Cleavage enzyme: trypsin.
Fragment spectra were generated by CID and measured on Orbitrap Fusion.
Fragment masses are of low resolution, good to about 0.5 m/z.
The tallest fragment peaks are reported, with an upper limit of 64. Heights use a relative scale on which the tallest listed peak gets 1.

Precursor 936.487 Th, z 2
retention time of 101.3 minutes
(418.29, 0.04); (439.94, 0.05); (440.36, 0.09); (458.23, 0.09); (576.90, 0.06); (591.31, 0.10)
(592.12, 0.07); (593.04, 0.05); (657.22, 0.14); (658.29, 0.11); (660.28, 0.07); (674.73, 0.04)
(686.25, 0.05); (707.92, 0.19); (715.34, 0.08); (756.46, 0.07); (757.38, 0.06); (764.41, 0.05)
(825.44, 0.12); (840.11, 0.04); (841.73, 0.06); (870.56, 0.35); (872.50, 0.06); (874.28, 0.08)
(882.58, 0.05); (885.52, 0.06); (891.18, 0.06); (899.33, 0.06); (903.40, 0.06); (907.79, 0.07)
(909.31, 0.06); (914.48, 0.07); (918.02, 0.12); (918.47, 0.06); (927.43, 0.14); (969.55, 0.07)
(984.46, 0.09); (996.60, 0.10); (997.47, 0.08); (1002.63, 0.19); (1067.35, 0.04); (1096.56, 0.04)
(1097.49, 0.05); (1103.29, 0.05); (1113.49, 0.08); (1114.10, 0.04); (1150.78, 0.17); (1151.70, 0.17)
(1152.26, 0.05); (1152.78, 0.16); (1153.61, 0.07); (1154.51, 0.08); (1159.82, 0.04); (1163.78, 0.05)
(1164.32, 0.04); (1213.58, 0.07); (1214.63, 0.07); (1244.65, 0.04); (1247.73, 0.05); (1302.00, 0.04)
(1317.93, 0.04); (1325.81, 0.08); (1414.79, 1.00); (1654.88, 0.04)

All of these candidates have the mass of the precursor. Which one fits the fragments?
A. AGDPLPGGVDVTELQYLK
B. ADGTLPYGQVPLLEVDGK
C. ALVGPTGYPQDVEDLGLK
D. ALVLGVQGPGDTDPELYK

The answer is B.

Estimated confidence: very strong, 99%
Labelled peaks:
mz,ion
418.29,y4
660.28,y6
870.56,y8
969.55,y9
1414.79,y13
707.92,y13^2
458.23,b5
903.40,b9
1002.63,b10
1325.81,b13
756.46,y7-NH3
440.36,b5-H2O
885.52,b9-H2O
984.46,b10-H2O
927.43,p-H2O^2